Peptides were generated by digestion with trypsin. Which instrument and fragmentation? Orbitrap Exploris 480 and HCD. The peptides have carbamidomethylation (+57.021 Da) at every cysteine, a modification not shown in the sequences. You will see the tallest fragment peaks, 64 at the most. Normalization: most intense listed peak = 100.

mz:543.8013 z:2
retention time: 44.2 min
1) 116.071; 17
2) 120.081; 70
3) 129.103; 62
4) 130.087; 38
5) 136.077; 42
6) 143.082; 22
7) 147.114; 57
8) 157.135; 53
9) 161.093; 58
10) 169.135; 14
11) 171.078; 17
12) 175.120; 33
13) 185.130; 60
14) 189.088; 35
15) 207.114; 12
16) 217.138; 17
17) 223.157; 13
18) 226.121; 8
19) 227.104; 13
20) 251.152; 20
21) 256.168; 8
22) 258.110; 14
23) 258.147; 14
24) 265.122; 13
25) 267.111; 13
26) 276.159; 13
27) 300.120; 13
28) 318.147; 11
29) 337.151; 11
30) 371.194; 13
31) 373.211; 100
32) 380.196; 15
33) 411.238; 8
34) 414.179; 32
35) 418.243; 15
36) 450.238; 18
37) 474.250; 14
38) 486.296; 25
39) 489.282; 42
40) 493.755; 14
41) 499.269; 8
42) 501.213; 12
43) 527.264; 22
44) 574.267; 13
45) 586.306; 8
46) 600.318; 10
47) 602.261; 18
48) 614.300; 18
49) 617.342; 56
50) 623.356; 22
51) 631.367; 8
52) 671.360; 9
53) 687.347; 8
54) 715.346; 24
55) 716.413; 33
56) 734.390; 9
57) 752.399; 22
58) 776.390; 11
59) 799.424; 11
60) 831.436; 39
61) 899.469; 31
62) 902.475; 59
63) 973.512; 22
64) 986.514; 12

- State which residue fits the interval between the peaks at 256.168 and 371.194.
  For a gap of 115.026, the match is aspartate (D), with residue mass 115.027.

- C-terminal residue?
  R, arginine.

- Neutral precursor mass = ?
  1085.588 Da, i.e. (m/z − 1.00728) × 2.

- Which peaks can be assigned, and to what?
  {"175.120": "y1", "418.243": "y4", "489.282": "y5", "617.342": "y6", "716.413": "y7", "831.436": "y8", "902.475": "y9", "973.512": "y10", "185.130": "b2", "256.168": "b3", "371.194": "b4", "600.318": "y6-NH3", "157.135": "a2", "258.110": "internal-AAD"}

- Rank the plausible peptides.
  LAADVQAAATR
ID confidence: 99%
Likely interfering peptide: TSFEHLPEK, 2+, precursor 544.28. Ions: y1 147.114, b2 189.088, y2 276.159, y3 373.211, y4 486.296, b5 602.261, y5 623.356, b6 715.346, y6 752.399, y7 899.469